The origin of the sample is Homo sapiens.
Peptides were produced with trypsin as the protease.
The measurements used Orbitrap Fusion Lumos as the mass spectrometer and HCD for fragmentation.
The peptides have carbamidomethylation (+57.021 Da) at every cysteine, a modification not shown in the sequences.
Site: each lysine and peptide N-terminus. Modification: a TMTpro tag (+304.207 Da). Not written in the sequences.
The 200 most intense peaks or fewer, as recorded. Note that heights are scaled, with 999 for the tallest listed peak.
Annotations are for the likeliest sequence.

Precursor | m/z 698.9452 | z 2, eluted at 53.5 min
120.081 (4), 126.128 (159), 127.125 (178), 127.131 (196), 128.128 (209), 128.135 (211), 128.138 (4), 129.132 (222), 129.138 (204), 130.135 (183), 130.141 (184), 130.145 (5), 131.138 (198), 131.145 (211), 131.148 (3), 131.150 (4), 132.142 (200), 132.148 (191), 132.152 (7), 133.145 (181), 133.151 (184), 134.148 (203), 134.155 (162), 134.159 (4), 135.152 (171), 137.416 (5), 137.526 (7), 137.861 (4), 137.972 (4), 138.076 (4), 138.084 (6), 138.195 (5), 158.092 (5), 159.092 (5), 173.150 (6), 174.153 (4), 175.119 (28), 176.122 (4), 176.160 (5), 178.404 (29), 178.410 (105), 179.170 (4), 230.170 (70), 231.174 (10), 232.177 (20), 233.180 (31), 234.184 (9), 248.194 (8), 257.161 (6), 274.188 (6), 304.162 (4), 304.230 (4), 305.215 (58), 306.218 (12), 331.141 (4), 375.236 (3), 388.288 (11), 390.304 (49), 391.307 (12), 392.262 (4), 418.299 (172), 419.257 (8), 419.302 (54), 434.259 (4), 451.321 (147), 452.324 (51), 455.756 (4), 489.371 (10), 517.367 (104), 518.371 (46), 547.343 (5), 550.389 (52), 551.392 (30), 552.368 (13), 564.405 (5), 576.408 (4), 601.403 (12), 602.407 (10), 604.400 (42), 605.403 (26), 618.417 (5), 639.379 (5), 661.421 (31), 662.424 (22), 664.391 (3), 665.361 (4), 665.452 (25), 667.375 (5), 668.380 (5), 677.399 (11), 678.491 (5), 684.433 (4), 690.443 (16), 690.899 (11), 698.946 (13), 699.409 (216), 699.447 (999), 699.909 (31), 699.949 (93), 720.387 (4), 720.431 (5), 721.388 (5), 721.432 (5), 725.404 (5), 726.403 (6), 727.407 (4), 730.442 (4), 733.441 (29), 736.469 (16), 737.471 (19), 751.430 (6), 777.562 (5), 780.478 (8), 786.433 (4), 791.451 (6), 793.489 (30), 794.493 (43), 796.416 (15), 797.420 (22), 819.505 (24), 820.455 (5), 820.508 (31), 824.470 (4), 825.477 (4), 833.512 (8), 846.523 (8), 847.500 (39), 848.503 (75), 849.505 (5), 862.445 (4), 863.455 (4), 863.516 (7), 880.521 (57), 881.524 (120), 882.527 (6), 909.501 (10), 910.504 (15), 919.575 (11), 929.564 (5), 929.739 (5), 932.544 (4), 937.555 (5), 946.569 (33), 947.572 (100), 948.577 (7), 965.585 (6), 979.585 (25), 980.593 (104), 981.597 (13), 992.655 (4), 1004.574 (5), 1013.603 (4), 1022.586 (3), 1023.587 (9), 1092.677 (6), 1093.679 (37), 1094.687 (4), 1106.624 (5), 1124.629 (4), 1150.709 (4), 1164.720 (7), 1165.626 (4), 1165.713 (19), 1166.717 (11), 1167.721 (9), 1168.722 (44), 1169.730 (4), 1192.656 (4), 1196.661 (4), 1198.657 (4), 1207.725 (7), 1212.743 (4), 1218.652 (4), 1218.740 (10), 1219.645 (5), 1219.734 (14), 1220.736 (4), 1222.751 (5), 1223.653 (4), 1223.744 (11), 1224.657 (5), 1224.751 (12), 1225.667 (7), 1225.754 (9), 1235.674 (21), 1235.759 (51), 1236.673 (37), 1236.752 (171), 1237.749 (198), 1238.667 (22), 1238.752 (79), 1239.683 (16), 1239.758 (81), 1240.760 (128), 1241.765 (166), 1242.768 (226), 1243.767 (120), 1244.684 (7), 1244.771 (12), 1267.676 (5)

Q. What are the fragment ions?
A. y1 +K = 451.321 | y2 +V = 550.389 | y3 +W = 736.469 | y4 +G = 793.489 | y5 +S = 880.521 | y6 +V = 979.585 | b1 +L = 418.299 | b2 +V = 517.367 | b3 +S = 604.400 | b4 +G = 661.421 | b5 +W = 847.500 | b6 +V = 946.569 | a1 = 390.304 | a2 = 489.371 | a3 = 576.408 | a5 = 819.505 | parent 2+ = 698.946 | internal-SGW = 331.141 | imm W = 159.092 | cleaved tag = 305.215 | reporter = 126.128 | reporter = 127.125 | reporter = 127.131 | reporter = 128.128 | reporter = 128.135 | reporter = 128.138 | reporter = 129.132 | reporter = 129.138 | reporter = 130.135 | reporter = 130.141 | reporter = 130.145 | reporter = 131.138 | reporter = 131.145 | reporter = 131.148 | reporter = 131.150 | reporter = 132.142 | reporter = 132.148 | reporter = 132.152 | reporter = 133.145 | reporter = 133.151 | reporter = 134.148 | reporter = 134.155 | reporter = 134.159 | reporter = 135.152 | cleaved tag 13C = 306.218 | a1 13C = 391.307 | b1 13C = 419.302 | y1 13C = 452.324 | b2 13C = 518.371 | y2 13C = 551.392 | b3 13C = 605.403 | b4 13C = 662.424

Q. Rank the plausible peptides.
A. LVSGWVK
Chance of being right: 0.99

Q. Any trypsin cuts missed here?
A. It has none.

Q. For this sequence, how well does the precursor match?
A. theoretical_mz=698.9440; error=+1.7 ppm.